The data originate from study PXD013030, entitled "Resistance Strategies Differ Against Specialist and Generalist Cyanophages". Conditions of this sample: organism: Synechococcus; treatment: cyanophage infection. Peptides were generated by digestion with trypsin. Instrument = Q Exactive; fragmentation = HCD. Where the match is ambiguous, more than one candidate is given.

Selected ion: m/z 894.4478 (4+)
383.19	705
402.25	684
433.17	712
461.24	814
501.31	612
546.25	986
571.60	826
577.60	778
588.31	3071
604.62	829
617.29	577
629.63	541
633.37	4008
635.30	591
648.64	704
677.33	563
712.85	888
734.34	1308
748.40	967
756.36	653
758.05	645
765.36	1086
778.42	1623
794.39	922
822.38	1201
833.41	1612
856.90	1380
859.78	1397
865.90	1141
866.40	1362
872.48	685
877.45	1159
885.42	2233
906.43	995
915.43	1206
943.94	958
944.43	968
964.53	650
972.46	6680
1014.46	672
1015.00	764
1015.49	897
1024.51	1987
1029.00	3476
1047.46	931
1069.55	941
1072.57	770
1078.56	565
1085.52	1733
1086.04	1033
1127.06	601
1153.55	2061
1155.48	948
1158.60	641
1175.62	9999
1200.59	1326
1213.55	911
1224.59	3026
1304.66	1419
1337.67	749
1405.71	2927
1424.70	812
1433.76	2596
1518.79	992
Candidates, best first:
- RAAEYM[Oxidation]THAPNASINSVGGIITEPNSVNYVNLR - 99%
Chemical formula: C153H244N46O51S
Calculated monoisotopic mass: 3573.7634 Da
Error: -0.4 ppm
Share of listed intensity explained: 53%
Bond coverage: 16 of 32
Measured neutral mass: 3573.762 Da
Order not shown by the fragments: R1-A9, P10-I14, S26-V27, N28-Y29, N31-R33
Ions assigned: 402.25: y3 | 501.31: y4 | 778.42: y6 | 964.53: y8 | 1078.56: y9 | 1175.62: y10 | 588.31: y10(2+) | 1304.66: y11 | 1405.71: y12 | 1518.79: y13 | 1047.46: b9 | 765.36: b14(2+) | 822.38: b15(2+) | 865.90: b16(2+) | 577.60: b16(3+) | 915.43: b17(2+) | 943.94: b18(2+) | 629.63: b18(3+) | 972.46: b19(2+) | 648.64: b19(3+) | 1029.00: b20(2+) | 1200.59: b23(2+) | 1158.60: y10-NH3 | 756.36: b14-H2O(2+) | 856.90: b16-H2O(2+) | 906.43: b17-H2O(2+) | 1127.06: b22-H2O(2+) | 866.40: b16(2+) 13C